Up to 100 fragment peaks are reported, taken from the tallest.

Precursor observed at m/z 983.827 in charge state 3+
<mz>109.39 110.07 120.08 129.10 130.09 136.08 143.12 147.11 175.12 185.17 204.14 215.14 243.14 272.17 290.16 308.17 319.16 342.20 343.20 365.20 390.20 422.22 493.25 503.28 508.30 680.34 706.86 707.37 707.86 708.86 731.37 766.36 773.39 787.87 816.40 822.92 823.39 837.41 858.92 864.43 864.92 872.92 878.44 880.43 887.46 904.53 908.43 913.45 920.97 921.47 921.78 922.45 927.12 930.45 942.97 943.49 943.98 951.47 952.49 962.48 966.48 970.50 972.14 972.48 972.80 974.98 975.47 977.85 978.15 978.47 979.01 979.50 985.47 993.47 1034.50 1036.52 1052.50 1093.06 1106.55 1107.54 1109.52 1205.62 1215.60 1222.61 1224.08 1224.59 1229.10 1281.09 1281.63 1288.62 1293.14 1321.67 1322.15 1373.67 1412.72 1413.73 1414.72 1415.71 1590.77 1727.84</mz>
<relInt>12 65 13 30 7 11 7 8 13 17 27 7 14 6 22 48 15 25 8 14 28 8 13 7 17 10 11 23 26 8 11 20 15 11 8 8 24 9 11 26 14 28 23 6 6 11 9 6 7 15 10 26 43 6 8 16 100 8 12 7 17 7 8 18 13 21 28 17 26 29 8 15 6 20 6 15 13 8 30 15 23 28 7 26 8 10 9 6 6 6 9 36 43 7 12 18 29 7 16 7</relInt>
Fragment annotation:
* 147.11 = y1 +K
* 204.14 = y2 +G
* 319.16 = y3 +D
* 390.20 = y4 +A
* 503.28 = y5 +I
* 731.37 = y7 +NN
* 878.44 = y8 +F
* 993.47 = y9 +D
* 1106.55 = y10 +L
* 1205.62 = y11 +V
* 1590.77 = y15
* 1727.84 = y16 +H
* 864.43 = y16^2+
* 920.97 = y17^2+ +I
* 1229.10 = y23^2+
* 1293.14 = y25^2+ +GA
* 927.12 = y27^3+ +HG
* 308.17 = b3 +GLH
* 365.20 = b4 +G
* 422.22 = b5 +G
* 493.25 = b6 +A
* 766.36 = b9 +GTD
* 1109.52 = b12 +TLE
* 1222.61 = b13 +I
* 680.34 = b14^2+ +H
* 708.86 = b15^2+ +G
* 823.39 = b17^2+ +DN
* 872.92 = b18^2+ +V
* 922.45 = b19^2+ +V
* 979.01 = b20^2+ +L
* 1036.52 = b21^2+ +D
* 1224.08 = b24^2+ +FNN
* 1373.67 = b27^2+ +IAD
* 129.10 = y1-H2O
* 130.09 = y1-NH3
* 975.47 = y9-H2O
* 290.16 = b3-H2O
* 962.48 = b11-H2O
* 913.45 = b19-H2O^2+
* 970.50 = b20-NH3^2+
* 143.12 = a2
* 978.15 = precursor-NH3^3+
* 215.14 = int(TL)
* 243.14 = int(LE)
* 110.07 = imm. H
* 120.08 = imm. F
* 921.47 = y17^2+ iso1
Suggested sequence: GLHGGAGTDTLEIHGDNVVLDFNNIADGK, high, 99%
PTMs: none; Molecular formula: C126H197N37O45; Calculated monoisotopic mass: 2948.4264 Da; Share of listed intensity explained: 52%; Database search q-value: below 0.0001; From protein: Hemolysin-type calcium-binding repeat protein (DVU_1012, Q72DB7); Residues: 2913-2941; Species: Nitratidesulfovibrio vulgaris

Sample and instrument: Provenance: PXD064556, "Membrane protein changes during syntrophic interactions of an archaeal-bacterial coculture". The study covers Nitratidesulfovibrio vulgaris str. Hildenborough and Methanococcus maripaludis S2. Sample conditions: material: whole cells; medium: CCMA medium, anaerobic, 37 °C; time: stationary phase. Cleaved with trypsin. Instrument and fragmentation method: Orbitrap Exploris 480, HCD.